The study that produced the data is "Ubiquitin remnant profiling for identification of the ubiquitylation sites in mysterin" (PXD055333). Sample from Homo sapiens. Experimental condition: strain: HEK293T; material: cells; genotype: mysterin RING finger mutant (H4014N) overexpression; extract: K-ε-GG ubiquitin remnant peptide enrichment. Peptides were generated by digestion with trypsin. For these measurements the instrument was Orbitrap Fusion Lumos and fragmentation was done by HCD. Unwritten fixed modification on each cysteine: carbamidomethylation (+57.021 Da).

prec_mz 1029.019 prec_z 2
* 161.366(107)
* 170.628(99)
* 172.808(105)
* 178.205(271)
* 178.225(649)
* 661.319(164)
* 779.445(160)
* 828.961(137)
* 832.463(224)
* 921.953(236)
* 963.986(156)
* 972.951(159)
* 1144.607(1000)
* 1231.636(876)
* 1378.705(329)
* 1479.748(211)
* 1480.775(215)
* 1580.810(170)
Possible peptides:
#1 LTFDTTFSPNTGK[GG]K[GG]SGK (prob. 0.35)
Neutral mass: 2056.023 Da
Annotation:
- 1144.607: y9
- 1231.636: y10
- 1378.705: y11
- 921.953: y15^2
- 832.463: y6
- 1479.748: y12
- 1580.810: y13
- 661.319: b6-H2O